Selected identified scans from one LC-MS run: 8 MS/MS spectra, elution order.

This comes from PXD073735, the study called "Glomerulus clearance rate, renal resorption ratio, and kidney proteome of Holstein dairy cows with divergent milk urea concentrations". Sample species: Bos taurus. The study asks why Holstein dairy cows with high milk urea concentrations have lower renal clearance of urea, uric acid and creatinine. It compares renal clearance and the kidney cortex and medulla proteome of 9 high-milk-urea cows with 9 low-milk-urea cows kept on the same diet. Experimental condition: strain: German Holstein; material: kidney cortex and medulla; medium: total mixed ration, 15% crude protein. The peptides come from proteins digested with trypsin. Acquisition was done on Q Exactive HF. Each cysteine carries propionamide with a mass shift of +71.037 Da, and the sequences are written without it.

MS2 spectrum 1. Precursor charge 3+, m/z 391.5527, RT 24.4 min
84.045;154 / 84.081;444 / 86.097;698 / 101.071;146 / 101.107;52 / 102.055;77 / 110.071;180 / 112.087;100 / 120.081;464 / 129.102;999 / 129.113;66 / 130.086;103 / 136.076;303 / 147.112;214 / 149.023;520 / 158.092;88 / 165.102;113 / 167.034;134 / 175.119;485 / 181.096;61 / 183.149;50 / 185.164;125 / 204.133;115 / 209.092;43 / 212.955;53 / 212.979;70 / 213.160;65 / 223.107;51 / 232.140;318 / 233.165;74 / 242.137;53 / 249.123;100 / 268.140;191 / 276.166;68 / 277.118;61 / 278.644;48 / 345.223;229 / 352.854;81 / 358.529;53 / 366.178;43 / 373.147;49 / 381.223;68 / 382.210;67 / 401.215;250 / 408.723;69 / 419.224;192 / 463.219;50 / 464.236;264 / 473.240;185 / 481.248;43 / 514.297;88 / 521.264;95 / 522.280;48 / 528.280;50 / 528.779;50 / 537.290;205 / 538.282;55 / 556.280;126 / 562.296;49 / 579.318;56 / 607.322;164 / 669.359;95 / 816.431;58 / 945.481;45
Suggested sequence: VKEFLHSQGK (confidence 0.99)
Modified residues: none | Bonds covered: 8 of 9 | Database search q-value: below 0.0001 | Neutral mass: 1171.636 Da | Order taken from the database: S7-Q8
Fragment assignments:
immonium E-H2O 84.045
immonium K-NH3 84.081
immonium L/I 86.097
immonium Q 101.071
immonium K 101.107
immonium E 102.055
immonium H 110.071
immonium F 120.081
y1-H2O 129.102
y1-NH3 130.086
y1 147.112
y2 204.133
y5^2 278.644
y9^3 358.529
y4-H2O 401.215
y7^2 408.723
y4 419.224
y8-H2O^2 464.236
y8^2 473.240
y9-H2O^2 528.280
y9-NH3^2 528.779
y9^2 537.290
y5 556.280
y6 669.359
y7 816.431
y8 945.481

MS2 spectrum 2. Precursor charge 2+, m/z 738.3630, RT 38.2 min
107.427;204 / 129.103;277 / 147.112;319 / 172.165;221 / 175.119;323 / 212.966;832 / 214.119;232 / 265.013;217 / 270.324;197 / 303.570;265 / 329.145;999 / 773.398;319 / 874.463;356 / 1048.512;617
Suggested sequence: VNDVCTNGQDLVK (confidence 0.90)
Modified residues: only the fixed ones | Bonds covered: 5 of 12 | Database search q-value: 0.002 | Source protein: Spectrin alpha chain, non-erythrocytic 1 (SPTAN1, A0A3Q1N827) | Neutral mass: 1474.711 Da | Order taken from the database: V1-N2, T6-V12
Fragment assignments:
y1-H2O 129.103
y1 147.112
b2 214.119
b3 329.145
y8 874.463
y9 1048.512

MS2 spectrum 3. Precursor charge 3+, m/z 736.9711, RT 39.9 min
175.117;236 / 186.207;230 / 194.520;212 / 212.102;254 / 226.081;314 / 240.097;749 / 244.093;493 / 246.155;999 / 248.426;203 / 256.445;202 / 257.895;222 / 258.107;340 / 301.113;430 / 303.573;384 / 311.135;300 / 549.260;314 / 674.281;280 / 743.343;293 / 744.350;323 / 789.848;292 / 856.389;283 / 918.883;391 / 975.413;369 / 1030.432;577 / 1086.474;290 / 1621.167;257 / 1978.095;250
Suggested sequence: DQECDKFNQCGTCTEFK (confidence 0.90)
Modified residues: only the fixed ones | Bonds covered: 4 of 16 | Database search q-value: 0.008 | Source protein: Cathepsin Z (CTSZ, P05689) | Neutral mass: 2207.891 Da | Order taken from the database: D1-Q2, C4-Q9, G11-K17
Fragment assignments:
b2-H2O 226.081
b2 244.093
y7 856.389
y14^2 918.883
y8 1030.432

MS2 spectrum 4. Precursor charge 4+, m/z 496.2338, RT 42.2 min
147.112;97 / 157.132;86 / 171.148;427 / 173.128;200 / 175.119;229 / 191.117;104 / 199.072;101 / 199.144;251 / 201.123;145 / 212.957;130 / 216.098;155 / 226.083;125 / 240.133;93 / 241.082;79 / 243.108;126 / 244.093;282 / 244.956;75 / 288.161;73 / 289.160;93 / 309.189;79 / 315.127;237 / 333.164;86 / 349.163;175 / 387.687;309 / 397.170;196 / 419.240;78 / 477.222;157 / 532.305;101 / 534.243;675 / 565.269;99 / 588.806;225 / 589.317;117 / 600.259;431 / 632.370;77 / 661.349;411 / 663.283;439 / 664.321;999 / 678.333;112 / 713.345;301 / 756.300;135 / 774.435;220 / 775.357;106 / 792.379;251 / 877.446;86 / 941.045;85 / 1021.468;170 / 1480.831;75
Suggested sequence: NEAIQAAHDAVAQEGQCR (confidence 0.90)
Modified residues: only the fixed ones | Bonds covered: 8 of 17 | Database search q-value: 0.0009 | Neutral mass: 1980.906 Da | Order taken from the database: N1-E2, I4-A10, V11-Q13
Fragment assignments:
y1 175.119
a2 216.098
b2-H2O 226.083
b2 244.093
b3 315.127
y2 349.163
y3 477.222
y4 534.243
y5 663.283
b10 1021.468

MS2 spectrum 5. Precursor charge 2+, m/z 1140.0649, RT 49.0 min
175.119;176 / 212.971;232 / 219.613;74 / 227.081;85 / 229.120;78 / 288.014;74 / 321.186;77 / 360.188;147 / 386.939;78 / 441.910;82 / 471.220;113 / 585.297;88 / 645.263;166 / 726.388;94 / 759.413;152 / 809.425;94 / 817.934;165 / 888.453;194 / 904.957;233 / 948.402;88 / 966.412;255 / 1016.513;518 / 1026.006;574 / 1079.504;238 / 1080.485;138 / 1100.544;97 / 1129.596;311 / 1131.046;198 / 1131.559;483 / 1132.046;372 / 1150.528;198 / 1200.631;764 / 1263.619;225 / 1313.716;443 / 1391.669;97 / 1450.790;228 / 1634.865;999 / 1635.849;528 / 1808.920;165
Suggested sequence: IDNQCPSHLAIQENANTLAR (confidence 0.99)
Modified residues: only the fixed ones | Bonds covered: 11 of 19 | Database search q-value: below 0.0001 | Source protein: Fructose-bisphosphate aldolase B (ALDOB, Q3T0S5) | Neutral mass: 2278.115 Da | Order taken from the database: I1-D2, N3-Q4, P6-S7, N14-A19
Fragment assignments:
y1 175.119
b2 229.120
b4 471.220
b5 645.263
y7 759.413
y15-NH3^2 809.425
y15^2 817.934
y8 888.453
y16^2 904.957
b8-H2O 948.402
b8 966.412
y9 1016.513
y18^2 1026.006
b9 1079.504
y10 1129.596
prec-H2O^2 1131.046
prec-NH3^2 1131.559
b10 1150.528
y11 1200.631
b11 1263.619
y12 1313.716
b12 1391.669
y13 1450.790
y15 1634.865
y16 1808.920

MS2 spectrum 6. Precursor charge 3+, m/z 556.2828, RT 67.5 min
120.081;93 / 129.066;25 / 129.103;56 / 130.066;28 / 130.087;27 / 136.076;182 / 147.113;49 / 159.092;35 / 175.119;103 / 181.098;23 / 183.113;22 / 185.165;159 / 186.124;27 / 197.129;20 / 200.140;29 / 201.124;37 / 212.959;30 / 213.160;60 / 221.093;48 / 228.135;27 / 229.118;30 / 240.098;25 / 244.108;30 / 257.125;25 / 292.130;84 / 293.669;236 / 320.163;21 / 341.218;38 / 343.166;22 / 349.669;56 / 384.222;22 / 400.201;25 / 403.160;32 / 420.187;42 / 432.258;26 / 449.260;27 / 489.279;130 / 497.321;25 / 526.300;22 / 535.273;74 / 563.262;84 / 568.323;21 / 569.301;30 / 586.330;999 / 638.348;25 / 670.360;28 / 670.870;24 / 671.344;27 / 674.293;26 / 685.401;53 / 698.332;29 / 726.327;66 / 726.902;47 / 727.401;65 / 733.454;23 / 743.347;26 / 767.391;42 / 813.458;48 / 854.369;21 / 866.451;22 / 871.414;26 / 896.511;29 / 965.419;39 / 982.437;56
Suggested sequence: YGVGWYQQVPGSGLR (confidence 0.99)
Modified residues: none | Bonds covered: 10 of 14 | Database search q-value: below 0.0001 | Neutral mass: 1665.827 Da | Order taken from the database: Y1-G2, G4-W5, S12-L14
Fragment assignments:
immonium Y 136.076
immonium W 159.092
y1 175.119
internal VP 197.129
internal QV-CO 200.140
b2 221.093
internal QV 228.135
internal GW 244.108
internal QQ 257.125
internal YQ 292.130
y6^2 293.669
b3 320.163
internal GVGW 400.201
internal YQQ 420.187
y4 432.258
y5 489.279
b5 563.262
y6-H2O 568.323
y6-NH3 569.301
y6 586.330
y7 685.401
a6 698.332
b6 726.327
y8 813.458
b8-NH3 965.419
b8 982.437

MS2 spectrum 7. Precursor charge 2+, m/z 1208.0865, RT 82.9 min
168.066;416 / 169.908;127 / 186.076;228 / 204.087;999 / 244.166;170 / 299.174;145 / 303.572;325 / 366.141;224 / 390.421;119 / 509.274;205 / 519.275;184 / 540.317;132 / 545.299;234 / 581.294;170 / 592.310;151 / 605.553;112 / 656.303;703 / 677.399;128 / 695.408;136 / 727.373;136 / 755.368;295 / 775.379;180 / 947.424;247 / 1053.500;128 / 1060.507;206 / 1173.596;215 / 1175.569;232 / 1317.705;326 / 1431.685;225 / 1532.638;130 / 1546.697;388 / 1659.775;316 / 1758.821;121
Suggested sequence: QVLGQMVIDEELLGDGHSYSPK (confidence 0.90)
Modified residues: none | Bonds covered: 10 of 21 | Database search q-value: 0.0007 | Source protein: Proteasome subunit beta type-4 (PSMB4, Q3T108) | Neutral mass: 2414.158 Da | Order taken from the database: Q1-M6, G14-D15, G16-H17, S18-S20, P21-K22
Fragment assignments:
y2 244.166
internal LGQ 299.174
b5-NH3 509.274
y5 581.294
y7 775.379
y9 947.424
y10 1060.507
y11 1173.596
y13 1431.685
y14 1546.697
y15 1659.775
y16 1758.821

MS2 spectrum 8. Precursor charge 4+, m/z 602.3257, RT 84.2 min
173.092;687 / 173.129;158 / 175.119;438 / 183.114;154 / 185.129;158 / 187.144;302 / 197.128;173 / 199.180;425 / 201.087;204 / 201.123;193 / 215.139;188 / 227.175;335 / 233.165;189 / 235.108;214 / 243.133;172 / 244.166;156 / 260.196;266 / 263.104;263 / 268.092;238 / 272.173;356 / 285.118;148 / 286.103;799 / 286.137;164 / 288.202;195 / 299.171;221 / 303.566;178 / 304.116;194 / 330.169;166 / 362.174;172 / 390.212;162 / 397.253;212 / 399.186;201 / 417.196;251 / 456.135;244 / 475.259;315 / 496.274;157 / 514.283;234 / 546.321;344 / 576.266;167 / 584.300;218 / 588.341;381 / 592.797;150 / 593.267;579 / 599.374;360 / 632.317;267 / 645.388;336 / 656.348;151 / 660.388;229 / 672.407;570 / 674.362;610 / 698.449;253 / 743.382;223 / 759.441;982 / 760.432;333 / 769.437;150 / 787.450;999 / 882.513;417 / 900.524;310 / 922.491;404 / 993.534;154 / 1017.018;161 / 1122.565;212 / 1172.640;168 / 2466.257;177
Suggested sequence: IITM(+15.99)LPTSINAIEAYSGANGILK (confidence 0.90)
Modified residues: oxidation on M4 | Bonds covered: 10 of 22 | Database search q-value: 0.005 | Source protein: 3-hydroxyisobutyrate dehydrogenase, mitochondrial (HIBADH, Q2HJD7) | Neutral mass: 2405.274 Da | Order taken from the database: T3-M4, P6-I12, G17-G20, L22-K23
Fragment assignments:
y3^2 187.144
a2 199.180
b2 227.175
y2 260.196
internal PTS 286.137
internal INA 299.171
internal ITM(+15.99) 362.174
b4 475.259
internal PTSINA 584.300
b5 588.341
y7 672.407
y8 759.441
y9 922.491
y10 993.534
y11 1122.565